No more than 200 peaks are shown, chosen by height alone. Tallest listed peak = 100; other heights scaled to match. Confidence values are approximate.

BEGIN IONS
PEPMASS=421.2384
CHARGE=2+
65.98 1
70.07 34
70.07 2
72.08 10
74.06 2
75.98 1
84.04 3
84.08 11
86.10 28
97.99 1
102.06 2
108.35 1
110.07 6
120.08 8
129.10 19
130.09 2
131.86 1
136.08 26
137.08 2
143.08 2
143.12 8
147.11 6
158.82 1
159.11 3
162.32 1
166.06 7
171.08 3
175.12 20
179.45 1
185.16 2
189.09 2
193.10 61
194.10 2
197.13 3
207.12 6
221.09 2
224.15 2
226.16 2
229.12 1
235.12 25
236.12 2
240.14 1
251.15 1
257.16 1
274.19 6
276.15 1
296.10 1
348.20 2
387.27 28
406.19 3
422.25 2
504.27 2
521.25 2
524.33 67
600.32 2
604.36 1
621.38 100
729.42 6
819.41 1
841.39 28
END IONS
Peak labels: 175.12 y1, 274.19 y2, 387.27 y3, 524.33 y4, 621.38 y5, 221.09 b2, 257.16 y2-NH3, 604.36 y5-NH3, 193.10 a2, 207.12 int PH-CO, 235.12 int PH, 251.15 int HI, 348.20 int PHI, 70.07 Imm-P, 72.08 Imm-V, 86.10 Imm-L/I, 110.07 Imm-H, 136.08 Imm-Y, 137.08 Imm-Y isotope, 194.10 a2 isotope, 236.12 int PH isotope
Peptide: GYPHIVR - very strong, 98%
PTMs: none
Formula: C39H60N12O9
Backbone bonds with an ion: 5 of 6
Neutral mass: 840.462 Da

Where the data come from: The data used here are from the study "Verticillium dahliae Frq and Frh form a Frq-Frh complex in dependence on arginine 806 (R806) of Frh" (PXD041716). Species sampled: Verticillium dahliae JR2. The sample: strain: JR2; material: mycelium; medium: simulated xylem medium; time: 2 days; extract: GFP pull-down eluate. Digested with trypsin. The instrument was Q Exactive HF. Processing: isotope clusters collapsed and converted to charge 1; other peaks left as measured.